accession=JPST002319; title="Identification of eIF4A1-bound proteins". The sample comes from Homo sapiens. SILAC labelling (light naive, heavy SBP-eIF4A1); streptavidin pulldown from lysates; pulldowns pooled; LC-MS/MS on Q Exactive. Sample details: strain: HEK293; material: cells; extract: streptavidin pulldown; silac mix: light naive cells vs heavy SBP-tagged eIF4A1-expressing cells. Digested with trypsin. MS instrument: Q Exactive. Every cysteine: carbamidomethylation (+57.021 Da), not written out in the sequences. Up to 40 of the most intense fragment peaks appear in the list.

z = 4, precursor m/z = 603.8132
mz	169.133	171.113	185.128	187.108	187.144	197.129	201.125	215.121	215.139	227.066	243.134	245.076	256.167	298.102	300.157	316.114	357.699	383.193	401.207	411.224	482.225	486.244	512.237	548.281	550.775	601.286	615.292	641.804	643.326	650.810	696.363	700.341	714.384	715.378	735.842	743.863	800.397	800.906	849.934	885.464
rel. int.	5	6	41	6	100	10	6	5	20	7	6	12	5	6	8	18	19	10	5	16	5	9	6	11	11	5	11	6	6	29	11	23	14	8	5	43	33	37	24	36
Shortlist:
1. TIEDAIAVLSVAEEAADR[Label:13C(6)15N(4)]HPER[Label:13C(6)15N(4)] [0.99]
Formula: C89[13C]12H166N22[15N]8O37 | Explained intensity: 92% | Bond coverage: 14 of 21 | Protein match: Coiled-coil domain-containing protein 124 (CCDC124, Q96CT7) | Taxon: Homo sapiens
Assignments: y1 185.128, y3 411.224, y4 548.281, y5 714.384, y5 2+ 357.699, y8 2+ 486.244, y9 2+ 550.775, y10 2+ 615.292, y11 2+ 650.810, y12 2+ 700.341, y13 2+ 743.863, y14 2+ 800.397, y15 2+ 849.934, y16 2+ 885.464, b2 215.139, b6 643.326, y11-H2O 2+ 641.804, b2-H2O 197.129, b5-H2O 512.237, b7-H2O 696.363, a2 187.144, internal AV 171.113, internal SV 187.108, internal LS 201.125, internal ED-H2O 227.066, internal IE 243.134, internal ED 245.076, internal AIA 256.167, internal EDA-H2O 298.102, internal DAI 300.157, internal EDA 316.114, y14 2+ 13C 800.906